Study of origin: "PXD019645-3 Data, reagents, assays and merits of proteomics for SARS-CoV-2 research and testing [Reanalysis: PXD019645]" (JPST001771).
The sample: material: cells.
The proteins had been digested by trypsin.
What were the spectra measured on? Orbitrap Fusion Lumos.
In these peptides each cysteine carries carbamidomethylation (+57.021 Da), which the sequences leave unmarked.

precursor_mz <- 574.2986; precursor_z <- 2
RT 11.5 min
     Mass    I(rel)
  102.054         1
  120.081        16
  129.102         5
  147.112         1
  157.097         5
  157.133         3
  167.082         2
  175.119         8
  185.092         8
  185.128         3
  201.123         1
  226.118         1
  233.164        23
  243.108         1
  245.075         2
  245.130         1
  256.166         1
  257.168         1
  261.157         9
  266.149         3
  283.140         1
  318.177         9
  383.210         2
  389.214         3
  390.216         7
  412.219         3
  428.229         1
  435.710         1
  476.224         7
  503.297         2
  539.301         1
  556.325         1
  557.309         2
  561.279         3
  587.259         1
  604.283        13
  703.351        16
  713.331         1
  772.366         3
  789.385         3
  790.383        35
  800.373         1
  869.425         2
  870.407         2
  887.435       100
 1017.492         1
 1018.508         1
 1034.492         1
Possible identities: {"LFPSVQWDR": 0.99}
Bond coverage: 6 of 8
Fragment assignments: y(1) = 175.119; y(3) = 476.224; y(4) = 604.283; y(5) = 703.351; y(6) = 790.383; y(7) = 887.435; b(2) = 261.157; y(4)-NH3 = 587.259; y(6)-H2O = 772.366; y(7)-H2O = 869.425; y(7)-NH3 = 870.407; y(7)-NH3^2 = 435.710; a(2) = 233.164; int PS-CO = 157.097; int PS-H2O = 167.082; int PS = 185.092; int FP = 245.130; int PSVQ = 412.219; immonium F = 120.081